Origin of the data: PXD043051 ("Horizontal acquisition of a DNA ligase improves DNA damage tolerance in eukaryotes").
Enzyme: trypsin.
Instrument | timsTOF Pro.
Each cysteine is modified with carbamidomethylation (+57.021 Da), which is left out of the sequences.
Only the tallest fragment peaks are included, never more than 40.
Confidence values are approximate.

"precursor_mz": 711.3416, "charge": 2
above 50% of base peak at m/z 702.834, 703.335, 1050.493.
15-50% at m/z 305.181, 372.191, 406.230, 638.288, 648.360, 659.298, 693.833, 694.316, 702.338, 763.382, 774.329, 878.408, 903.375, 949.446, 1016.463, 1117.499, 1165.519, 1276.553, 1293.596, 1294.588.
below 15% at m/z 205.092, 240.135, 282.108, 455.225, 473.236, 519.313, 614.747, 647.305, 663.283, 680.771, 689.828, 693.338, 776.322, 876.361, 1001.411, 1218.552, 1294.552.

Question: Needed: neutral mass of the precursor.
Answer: Neutral mass: 1420.669 Da; formula: (m/z − 1.00728) × 2.

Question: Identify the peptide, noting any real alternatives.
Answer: KQDTADDDLTATK (99%)

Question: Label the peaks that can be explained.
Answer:
y(6): 648.360
y(7): 763.382
y(8): 878.408
y(9): 949.446
y(10): 1050.493
y(11): 1165.519
b(3): 372.191
b(4): 473.236
b(6): 659.298
b(7): 774.329
b(12)^2+: 638.288
y(12)-17: 1276.553
b(2)-17: 240.135
b(4)-18: 455.225
precursor-18^2+: 702.338
precursor-17^2+: 702.834
precursor-17^2+ isotope: 703.335

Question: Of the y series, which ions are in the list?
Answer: y6, y7, y8, y9, y10 and y11.